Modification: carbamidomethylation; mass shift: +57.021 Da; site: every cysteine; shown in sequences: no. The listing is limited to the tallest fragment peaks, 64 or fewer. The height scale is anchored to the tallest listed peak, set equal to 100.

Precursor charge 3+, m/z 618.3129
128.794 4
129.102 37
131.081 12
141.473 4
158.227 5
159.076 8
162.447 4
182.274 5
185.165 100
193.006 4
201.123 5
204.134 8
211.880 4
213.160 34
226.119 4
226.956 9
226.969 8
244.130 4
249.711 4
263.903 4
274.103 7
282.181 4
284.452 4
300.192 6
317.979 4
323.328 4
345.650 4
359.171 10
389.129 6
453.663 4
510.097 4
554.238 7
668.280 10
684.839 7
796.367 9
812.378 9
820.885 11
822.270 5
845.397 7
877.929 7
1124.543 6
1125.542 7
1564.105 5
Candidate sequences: {"VLSADDKTNIKNCW(+3.99)GK": 0.40, "something else": 0.60}
Observed mass: 1851.917 Da
Interpreted peaks: y1-H2O at 129.102 | SA-CO internal at 131.081 | SA internal at 159.076 | a2 at 185.165 | LS internal at 201.123 | y2 at 204.134 | b2 at 213.160 | DK internal at 244.130 | SAD internal at 274.103 | b3-H2O at 282.181 | b3 at 300.192 | SADD internal at 389.129 | y4 at 554.238 | y5 at 668.280 | y6 at 796.367 | y14-NH3^2 at 812.378 | y14^2 at 820.885 | b15-NH3^2 at 845.397 | y9 at 1124.543 | y9 M+1 at 1125.542

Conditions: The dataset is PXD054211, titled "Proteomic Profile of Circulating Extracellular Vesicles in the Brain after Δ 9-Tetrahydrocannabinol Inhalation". Organism(s): Rattus norvegicus. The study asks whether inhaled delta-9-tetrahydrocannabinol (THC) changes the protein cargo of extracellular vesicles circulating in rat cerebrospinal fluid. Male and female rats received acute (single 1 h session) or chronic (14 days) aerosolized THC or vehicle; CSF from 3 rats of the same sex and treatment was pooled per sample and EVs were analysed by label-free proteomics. Recorded for this sample: strain: Wistar; material: cerebrospinal fluid extracellular vesicles; extract: size-exclusion EV isolation, RIPA lysis, tryptic digest. Proteins were subjected to digestion with trypsin. The instrument in this experiment was Q Exactive HF-X.